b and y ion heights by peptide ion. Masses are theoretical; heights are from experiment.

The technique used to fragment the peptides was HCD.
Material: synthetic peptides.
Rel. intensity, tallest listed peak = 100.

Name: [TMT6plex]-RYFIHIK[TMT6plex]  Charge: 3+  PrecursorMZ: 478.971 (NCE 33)
193.6393, 3.00 "b1^2"
275.1710, 4.00 "b2^2"
313.7130, 37.99 "y3^2"
348.7052, 9.00 "b3^2"
376.2757, 100.00 "y1"
405.2472, 12.00 "b4^2"
473.7767, 75.00 "b5^2"
489.3598, 77.98 "y2"
530.3187, 14.00 "b6^2"
626.4187, 27.00 "y3"
696.4031, 7.00 "b3"
739.5027, 3.00 "y4"
809.4871, 14.00 "b4"
946.5460, 6.00 "b5"

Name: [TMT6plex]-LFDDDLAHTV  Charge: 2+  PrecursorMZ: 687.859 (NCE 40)
110.0706, 100.00 "imm(H)"
219.1339, 3.00 "y2"
343.2543, 16.00 "b1"
356.1928, 6.00 "y3"
490.3227, 7.00 "b2"
605.3496, 14.00 "b3"
629.3193, 2.00 "b9^2"
720.3766, 14.00 "b4"
835.4035, 83.98 "b5"
948.4876, 29.00 "b6"
1019.5247, 24.00 "b7"

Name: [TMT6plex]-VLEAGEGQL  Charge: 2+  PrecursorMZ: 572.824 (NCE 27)
132.1019, 6.00 "y1"
260.1605, 7.00 "y2"
317.1819, 8.00 "y3"
329.2386, 6.00 "b1"
442.3227, 11.00 "b2"
446.2245, 2.00 "y4"
503.2460, 1.00 "y5"
571.3653, 37.01 "b3"
642.4024, 54.98 "b4"
699.4238, 56.01 "b5"
828.4664, 100.00 "b6"
885.4879, 32.01 "b7"
1013.5465, 15.00 "b8"